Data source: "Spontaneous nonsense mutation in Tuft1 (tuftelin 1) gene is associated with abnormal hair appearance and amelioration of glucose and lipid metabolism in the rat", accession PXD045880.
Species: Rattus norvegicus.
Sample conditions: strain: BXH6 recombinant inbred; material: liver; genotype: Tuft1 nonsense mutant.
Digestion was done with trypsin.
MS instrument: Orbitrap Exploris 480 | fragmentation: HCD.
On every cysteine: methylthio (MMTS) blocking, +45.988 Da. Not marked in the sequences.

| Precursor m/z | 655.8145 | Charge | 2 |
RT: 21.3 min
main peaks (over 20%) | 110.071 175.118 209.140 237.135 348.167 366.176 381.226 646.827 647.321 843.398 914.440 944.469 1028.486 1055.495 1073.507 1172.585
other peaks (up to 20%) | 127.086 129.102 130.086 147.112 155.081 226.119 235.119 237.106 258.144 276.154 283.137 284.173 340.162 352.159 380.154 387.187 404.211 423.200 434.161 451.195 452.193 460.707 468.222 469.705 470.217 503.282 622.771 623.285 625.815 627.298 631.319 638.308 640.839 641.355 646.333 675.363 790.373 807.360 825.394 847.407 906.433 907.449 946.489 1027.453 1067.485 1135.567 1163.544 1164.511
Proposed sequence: GPQNAPDSYPHK (99%)
Mods: none
Bonds covered: 9 of 11
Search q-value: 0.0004
Source protein: Pleiotropic regulator 1 (Plrg1, Q9WUC8)
Position in protein: 69-80
Protein's organism: Rattus norvegicus
Ions assigned:
  147.112 y1+ +K
  284.173 y2+ +H
  381.226 y3+ +P
  631.319 y5+ +SY
  843.398 y7+ +PD
  914.440 y8+ +A
  1028.486 y9+ +N
  627.298 y11++ +PQ
  155.081 b2+ +GP
  283.137 b3+ +Q
  468.222 b5+ +NA
  1027.453 b10+
  1164.511 b11+ +H
  129.102 y1-H2O+
  130.086 y1-NH3+
  825.394 y7-H2O+
  380.154 b4-NH3+
  451.195 b5-NH3+
  127.086 a2+
  340.162 int. PQN
  110.071 imm. H